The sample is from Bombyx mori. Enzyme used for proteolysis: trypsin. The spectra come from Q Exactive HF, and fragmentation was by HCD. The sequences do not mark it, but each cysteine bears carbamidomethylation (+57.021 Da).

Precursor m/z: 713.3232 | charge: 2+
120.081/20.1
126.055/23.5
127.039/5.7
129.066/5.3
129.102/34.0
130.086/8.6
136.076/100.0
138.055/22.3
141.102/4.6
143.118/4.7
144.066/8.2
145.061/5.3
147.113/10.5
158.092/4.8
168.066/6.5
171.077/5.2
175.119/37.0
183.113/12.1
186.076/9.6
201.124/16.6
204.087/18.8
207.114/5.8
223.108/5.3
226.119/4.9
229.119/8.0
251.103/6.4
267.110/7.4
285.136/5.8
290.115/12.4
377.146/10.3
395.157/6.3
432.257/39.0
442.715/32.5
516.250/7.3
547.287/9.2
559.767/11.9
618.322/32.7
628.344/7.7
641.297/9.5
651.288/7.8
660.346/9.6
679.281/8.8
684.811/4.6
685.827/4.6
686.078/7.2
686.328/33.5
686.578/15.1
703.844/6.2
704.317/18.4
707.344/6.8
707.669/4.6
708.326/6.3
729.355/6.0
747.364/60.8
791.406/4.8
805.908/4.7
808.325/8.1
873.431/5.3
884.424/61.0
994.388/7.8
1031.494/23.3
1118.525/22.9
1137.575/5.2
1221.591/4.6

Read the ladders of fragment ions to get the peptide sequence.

The uncharged mass of the precursor at m/z 713.3232 (2+) is 1424.632 Da.

y series, read from the C-terminus, starting from water plus a proton (19.018):
y1 175.119: +156.101 = R
y ion 432.257: +257.138 = a gap, perhaps E + K, or R + T
y ion 547.287: +115.030 = D
y ion 618.322: +71.035 = A
y ion 747.364: +129.042 = E
y ion 884.424: +137.060 = H
y ion 1031.494: +147.070 = F
y ion 1118.525: +87.031 = S
From the end of the y ladder to the whole peptide (MH+): 307.11 = a gap, perhaps C(+57.02) + F

The b series goes from the N-terminus, and its starting value is a proton (1.007):
b2 145.061: +144.054 = a gap, perhaps G + S
b4 395.157: +250.096 = a gap, perhaps S + Y
b6 679.281: +284.124 = a gap, perhaps F + H
b7 808.325: +129.044 = E
b ion 994.388: +186.063 = a gap, perhaps W, or A + D, or E + G

Across the two ladders, b 145.061 to the complement of y 1118.525: 163.06 = Y

Combined: [gap 144.054]YSFHEAD[gap 257.138]R. These steps give only the mass of each gap.

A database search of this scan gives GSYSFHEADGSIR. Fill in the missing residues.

144.054 Da is GS, whose residues add up to 144.053.
257.138 Da is GSI, whose residues add up to 257.138.
The whole peptide comes to 1424.632 Da, against 1424.632 measured.

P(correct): 0.99
Peak assignments: 175.119 y1; 432.257 y4; 547.287 y5; 618.322 y6; 747.364 y7; 884.424 y8; 442.715 y8 2+; 1031.494 y9; 516.250 y9 2+; 1118.525 y10; 559.767 y10 2+; 641.297 y11 2+; 684.811 y12 2+; 145.061 b2; 395.157 b4; 679.281 b6; 808.325 b7; 994.388 b9; 158.092 y1-NH3; 729.355 y7-H2O; 290.115 b3-H2O; 377.146 b4-H2O; 651.288 a6; 704.317 precursor-H2O 2+; 183.113 SI-H2O internal; 201.124 SI internal; 223.108 SY-CO internal; 251.103 SY internal; 267.110 HE internal; 285.136 FH internal; 120.081 Imm-F; 136.076 Imm-Y